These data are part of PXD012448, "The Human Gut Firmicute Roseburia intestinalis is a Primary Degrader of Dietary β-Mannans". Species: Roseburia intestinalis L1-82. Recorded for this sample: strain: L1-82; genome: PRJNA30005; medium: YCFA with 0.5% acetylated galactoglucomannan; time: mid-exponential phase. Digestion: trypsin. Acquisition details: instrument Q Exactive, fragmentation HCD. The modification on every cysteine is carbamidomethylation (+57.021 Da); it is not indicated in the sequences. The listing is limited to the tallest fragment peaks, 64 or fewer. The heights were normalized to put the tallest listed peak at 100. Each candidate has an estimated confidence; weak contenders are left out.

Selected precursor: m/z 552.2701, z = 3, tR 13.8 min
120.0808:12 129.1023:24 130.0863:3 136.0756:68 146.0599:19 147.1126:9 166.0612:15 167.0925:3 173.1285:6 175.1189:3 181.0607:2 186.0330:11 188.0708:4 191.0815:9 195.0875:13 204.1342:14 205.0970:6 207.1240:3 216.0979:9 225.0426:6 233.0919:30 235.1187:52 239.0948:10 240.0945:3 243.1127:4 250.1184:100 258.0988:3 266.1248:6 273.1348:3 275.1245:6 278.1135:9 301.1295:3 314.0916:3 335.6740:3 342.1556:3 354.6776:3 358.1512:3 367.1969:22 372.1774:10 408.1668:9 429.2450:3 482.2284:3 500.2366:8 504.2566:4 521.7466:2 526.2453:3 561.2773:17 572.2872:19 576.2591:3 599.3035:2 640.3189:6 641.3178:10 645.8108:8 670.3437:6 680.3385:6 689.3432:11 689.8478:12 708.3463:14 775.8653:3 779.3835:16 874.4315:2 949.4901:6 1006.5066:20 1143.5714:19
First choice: NYPHHGAVAFGHYGK
Confidence: 0.99
Next best: n/a
Cleavages seen: 11 of 14; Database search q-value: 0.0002; Measured neutral mass: 1653.788 Da; Stretches of unproven order: N1-Y2, P3-H4, A7-V8
Assigned peaks: immonium F (120.0808) | y(1)-H2O (129.1023) | y(1)-NH3 (130.0863) | immonium Y (136.0756) | y(1) (147.1126) | HG-CO internal (167.0925) | HG internal (195.0875) | y(2) (204.1342) | FG internal (205.0970) | PH-CO internal (207.1240) | PH internal (235.1187) | a(2) (250.1184) | HGA internal (266.1248) | HY-CO internal (273.1348) | HH internal (275.1245) | b(2) (278.1135) | HY internal (301.1295) | FGH internal (342.1556) | y(6)²⁺ (354.6776) | GHY internal (358.1512) | y(3) (367.1969) | PHH internal (372.1774) | PHHGA internal (500.2366) | y(4) (504.2566) | y(5) (561.2773) | y(11)²⁺ (572.2872) | PHHGAV internal (599.3035) | y(13)²⁺ (689.3432) | y(13)²⁺+i (689.8478) | y(6) (708.3463) | y(7) (779.3835) | y(9) (949.4901) | y(10) (1006.5066) | y(11) (1143.5714)